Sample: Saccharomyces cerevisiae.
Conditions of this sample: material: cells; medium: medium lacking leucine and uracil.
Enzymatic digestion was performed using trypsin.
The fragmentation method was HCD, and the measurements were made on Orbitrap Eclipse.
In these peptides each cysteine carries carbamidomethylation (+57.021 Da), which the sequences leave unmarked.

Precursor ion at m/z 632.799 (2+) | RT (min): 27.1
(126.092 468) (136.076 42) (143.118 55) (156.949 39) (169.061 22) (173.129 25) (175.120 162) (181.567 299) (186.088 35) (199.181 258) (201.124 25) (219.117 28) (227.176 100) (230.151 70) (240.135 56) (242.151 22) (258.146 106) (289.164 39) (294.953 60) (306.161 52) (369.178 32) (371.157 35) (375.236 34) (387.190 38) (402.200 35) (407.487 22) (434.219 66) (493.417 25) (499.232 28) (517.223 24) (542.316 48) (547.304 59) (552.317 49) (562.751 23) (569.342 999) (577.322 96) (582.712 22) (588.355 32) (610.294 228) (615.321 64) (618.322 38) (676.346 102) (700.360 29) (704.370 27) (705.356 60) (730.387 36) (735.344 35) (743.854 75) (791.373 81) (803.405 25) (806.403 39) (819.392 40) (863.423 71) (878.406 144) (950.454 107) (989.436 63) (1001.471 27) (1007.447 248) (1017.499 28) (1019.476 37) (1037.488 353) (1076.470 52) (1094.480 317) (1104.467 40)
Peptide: K(ac)SESDELQMR [very strong]
Calculated monoisotopic mass: 1263.5765 Da
Cleavages seen: 9 of 9
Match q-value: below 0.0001
Protein: Exosome complex component RRP4 (RRP4, P38792)
Residues: 151-160
Protein's organism: Saccharomyces cerevisiae
Residues the ladder does not order: none
Identified fragments:
  126.092 imm(K(ac)-NH3)
  143.118 a1
  175.120 y1
  230.151 a2
  240.135 b2-H2O
  258.146 b2
  306.161 y2
  369.178 b3-H2O
  387.190 b3
  434.219 y3
  547.304 y4
  676.346 y5
  791.373 y6
  878.406 y7
  989.436 y8-H2O
  1007.447 y8
  1076.470 y9-H2O
  1094.480 y9